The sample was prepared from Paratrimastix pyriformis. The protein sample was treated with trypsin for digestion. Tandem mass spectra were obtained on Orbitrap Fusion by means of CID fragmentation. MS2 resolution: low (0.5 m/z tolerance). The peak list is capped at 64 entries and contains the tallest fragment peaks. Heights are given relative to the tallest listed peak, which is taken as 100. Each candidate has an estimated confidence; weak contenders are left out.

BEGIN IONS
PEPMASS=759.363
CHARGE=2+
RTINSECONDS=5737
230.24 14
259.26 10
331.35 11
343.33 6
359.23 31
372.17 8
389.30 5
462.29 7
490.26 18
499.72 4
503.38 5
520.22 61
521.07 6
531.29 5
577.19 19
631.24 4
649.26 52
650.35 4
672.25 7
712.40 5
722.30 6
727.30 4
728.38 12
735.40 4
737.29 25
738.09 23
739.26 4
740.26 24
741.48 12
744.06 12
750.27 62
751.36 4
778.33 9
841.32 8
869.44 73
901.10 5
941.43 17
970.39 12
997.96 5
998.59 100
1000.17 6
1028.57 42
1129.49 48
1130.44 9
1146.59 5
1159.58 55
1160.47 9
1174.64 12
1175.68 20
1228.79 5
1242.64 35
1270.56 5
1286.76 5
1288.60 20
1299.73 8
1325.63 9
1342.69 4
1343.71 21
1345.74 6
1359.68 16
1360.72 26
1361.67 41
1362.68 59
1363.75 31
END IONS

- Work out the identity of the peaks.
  {"259.26": "y2-NH3", "331.35": "a1", "359.23": "b1", "372.17": "y3-NH3", "389.30": "y3", "462.29": "a2", "490.26": "b2", "503.38": "y4-NH3", "520.22": "y4", "521.07": "y4 M+1", "577.19": "b3", "631.24": "y5-H2O", "649.26": "y5", "650.35": "y5 M+1", "712.40": "a4", "722.30": "b4-H2O", "740.26": "b4", "750.27": "precursor-H2O++", "778.33": "y6", "841.32": "a5", "869.44": "b5", "941.43": "y7", "970.39": "a6", "998.59": "b6", "1028.57": "y8", "1129.49": "b7", "1130.44": "b7 M+1", "1159.58": "y9", "1160.47": "y9 M+1", "1242.64": "b8", "1325.63": "b9-H2O", "1343.71": "b9"}

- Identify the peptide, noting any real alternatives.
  {"(tmt)-EMSYEEMLTR": "very high, 99%"}

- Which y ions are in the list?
  y3, y4, y5, y6, y7, y8 and y9.

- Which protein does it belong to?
  Eukaryotic translation initiation factor 2 subunit beta (PAPYR_1563, A0ABQ8URW9), residues 68 to 77.